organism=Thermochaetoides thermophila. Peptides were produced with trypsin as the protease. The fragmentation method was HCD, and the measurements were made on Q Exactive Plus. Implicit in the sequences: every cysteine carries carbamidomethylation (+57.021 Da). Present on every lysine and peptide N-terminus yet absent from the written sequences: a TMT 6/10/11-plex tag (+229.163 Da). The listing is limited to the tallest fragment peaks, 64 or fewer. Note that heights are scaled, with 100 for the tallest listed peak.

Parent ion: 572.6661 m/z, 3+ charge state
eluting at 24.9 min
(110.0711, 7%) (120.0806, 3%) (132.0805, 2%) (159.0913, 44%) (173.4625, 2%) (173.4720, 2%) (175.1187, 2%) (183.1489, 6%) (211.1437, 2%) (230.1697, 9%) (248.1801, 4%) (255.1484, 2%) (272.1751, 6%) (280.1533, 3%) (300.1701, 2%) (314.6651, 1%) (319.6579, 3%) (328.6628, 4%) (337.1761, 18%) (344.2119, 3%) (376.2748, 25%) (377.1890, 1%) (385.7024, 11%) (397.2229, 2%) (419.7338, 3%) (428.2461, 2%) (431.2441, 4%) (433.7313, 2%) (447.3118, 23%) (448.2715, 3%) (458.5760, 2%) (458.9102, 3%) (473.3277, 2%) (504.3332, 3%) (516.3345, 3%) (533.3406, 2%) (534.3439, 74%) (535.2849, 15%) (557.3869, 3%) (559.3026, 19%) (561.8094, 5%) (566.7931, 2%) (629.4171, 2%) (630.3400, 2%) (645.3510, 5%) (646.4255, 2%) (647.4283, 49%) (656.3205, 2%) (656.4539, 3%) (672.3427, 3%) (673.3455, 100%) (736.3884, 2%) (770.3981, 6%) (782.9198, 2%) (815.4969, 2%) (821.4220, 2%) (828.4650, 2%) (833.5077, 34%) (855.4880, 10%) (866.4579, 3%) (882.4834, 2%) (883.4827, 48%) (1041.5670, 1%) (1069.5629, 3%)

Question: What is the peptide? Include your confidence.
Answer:
  NSQNPLWLSAK: secure

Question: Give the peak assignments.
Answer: 159.0913 -> W immonium, 183.1489 -> internal PL-CO, 211.1437 -> internal PL, 230.1697 -> whole tag, 272.1751 -> internal LW-CO, 300.1701 -> internal LW, 344.2119 -> b(1), 376.2748 -> y(1), 397.2229 -> internal PLW, 431.2441 -> b(2), 447.3118 -> y(2), 516.3345 -> y(3)-H2O, 534.3439 -> y(3), 559.3026 -> b(3), 629.4171 -> y(4)-H2O, 645.3510 -> a(4), 647.4283 -> y(4), 656.3205 -> b(4)-NH3, 673.3455 -> b(4), 770.3981 -> b(5), 815.4969 -> y(5)-H2O, 833.5077 -> y(5), 855.4880 -> a(6), 866.4579 -> b(6)-NH3, 883.4827 -> b(6), 1041.5670 -> a(7), 1069.5629 -> b(7)

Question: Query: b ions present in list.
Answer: b1, b2, b3, b4, b5, b6 and b7.

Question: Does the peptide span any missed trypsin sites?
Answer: It has none.

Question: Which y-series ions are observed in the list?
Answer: y1, y2, y3, y4 and y5.

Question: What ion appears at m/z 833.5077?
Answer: m/z 833.5077 is y(5): the last 5 residues (WLSAK), charge 1+.